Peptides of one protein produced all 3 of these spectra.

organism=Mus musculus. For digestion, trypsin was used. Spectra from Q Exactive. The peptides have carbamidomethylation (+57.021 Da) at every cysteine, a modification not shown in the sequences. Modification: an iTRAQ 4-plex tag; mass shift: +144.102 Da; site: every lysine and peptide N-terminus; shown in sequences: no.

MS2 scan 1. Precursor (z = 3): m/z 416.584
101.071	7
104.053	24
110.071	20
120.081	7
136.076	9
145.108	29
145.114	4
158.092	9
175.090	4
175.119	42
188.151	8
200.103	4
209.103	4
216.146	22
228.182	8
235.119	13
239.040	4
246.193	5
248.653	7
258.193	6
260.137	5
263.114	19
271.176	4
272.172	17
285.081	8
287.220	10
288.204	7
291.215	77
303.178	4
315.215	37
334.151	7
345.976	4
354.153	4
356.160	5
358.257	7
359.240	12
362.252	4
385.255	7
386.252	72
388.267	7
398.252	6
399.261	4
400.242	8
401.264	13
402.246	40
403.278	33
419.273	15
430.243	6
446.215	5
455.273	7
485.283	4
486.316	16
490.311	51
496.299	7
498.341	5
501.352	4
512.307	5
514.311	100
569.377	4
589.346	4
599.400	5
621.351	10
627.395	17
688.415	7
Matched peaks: 101.07 [imm. Q]; 104.05 [imm. M]; 145.11 [intact tag]; 188.15 [a1]; 200.10 [int AQ]; 216.15 [b1]; 287.22 [a2]; 291.22 [y1]; 315.22 [b2]; 358.26 [a3]; 386.25 [b3]; 401.26 [y2-H2O]; 402.25 [y2-NH3]; 419.27 [y2]; 486.32 [a4]; 490.31 [y3]; 496.30 [b4-H2O]; 514.31 [b4]; 599.40 [a5]; 621.35 [y4]; 627.40 [b5]
Rank 1: AVAQLMAQK
How sure: 99%

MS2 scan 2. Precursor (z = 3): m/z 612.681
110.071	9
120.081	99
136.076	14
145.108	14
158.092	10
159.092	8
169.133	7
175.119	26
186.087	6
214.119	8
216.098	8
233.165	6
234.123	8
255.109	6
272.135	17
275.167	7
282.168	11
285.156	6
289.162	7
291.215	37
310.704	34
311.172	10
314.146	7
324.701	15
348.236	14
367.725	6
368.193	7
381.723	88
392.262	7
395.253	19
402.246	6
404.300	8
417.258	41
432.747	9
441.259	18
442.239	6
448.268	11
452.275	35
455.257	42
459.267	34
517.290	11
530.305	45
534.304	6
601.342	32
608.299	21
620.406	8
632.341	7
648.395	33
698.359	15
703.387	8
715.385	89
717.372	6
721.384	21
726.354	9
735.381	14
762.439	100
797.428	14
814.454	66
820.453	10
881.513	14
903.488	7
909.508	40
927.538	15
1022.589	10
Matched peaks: 110.07 [imm. H]; 120.08 [imm. F]; 145.11 [intact tag]; 158.09 [y1-NH3]; 175.12 [y1]; 186.09 [int NA]; 214.12 [int VN]; 272.14 [y2-NH3]; 275.17 [b4 2+]; 282.17 [b1]; 285.16 [int VNA]; 289.16 [y2]; 311.17 [int PVN]; 314.15 [int NAAG]; 324.70 [b5 2+]; 368.19 [int GPVN]; 381.72 [b6 2+]; 395.25 [b2]; 402.25 [y3]; 441.26 [y4-H2O]; 442.24 [y4-NH3]; 452.28 [b3]; 455.26 [b7 2+]; 459.27 [y4]; 530.31 [y5]; 601.34 [y6]; 648.40 [b5]; 698.36 [y7-NH3]; 715.39 [y7]; 762.44 [b6]; 797.43 [y8-NH3]; 814.45 [y8]; 881.51 [a7]; 909.51 [b7]; 927.54 [y9]; 1022.59 [b8]
Rank 1: HLGPVNFLVNAAGINR
How sure: 99%

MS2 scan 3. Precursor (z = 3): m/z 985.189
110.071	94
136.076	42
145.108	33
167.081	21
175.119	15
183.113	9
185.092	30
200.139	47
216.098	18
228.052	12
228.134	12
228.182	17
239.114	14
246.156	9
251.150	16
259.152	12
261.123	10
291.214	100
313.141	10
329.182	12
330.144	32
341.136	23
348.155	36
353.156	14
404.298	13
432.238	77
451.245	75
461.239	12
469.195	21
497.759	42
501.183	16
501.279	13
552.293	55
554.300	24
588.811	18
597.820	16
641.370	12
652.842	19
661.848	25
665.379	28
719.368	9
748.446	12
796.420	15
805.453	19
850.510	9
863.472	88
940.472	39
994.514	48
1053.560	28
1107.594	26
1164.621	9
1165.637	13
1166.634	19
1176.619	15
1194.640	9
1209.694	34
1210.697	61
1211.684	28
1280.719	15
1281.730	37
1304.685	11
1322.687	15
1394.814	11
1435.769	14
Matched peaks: 110.07 [imm. H]; 145.11 [intact tag]; 200.14 [int NL-CO]; 216.10 [int SQ]; 228.13 [int NL]; 239.11 [int HT]; 246.16 [b1]; 251.15 [int LH]; 291.21 [y1]; 329.18 [int ISQ]; 353.16 [int HTN]; 432.24 [b5 2+]; 451.25 [y2]; 497.76 [b6 2+]; 552.29 [y3]; 554.30 [b7 2+]; 588.81 [b8-H2O 2+]; 597.82 [b8 2+]; 652.84 [b9-H2O 2+]; 661.85 [b9 2+]; 665.38 [y4]; 748.45 [b4]; 796.42 [y5]; 863.47 [b5]; 940.47 [y7]; 994.51 [b6]; 1053.56 [y8]; 1107.59 [b7]; 1166.63 [y9]; 1176.62 [b8-H2O]; 1194.64 [b8]; 1304.69 [b9-H2O]; 1322.69 [b9]; 1435.77 [b10]
Rank 1: TKTEDMISQLHTNLLGSMLTCK
How sure: 99%

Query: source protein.
3-oxoacyl-[acyl-carrier-protein] reductase (Cbr4, Q91VT4).

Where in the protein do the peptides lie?
AVAQLMAQK (17-25), HLGPVNFLVNAAGINR (73-88), TKTEDMISQLHTNLLGSMLTCK (95-116).

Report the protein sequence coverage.
That is 47 of 236 residues, so 20%.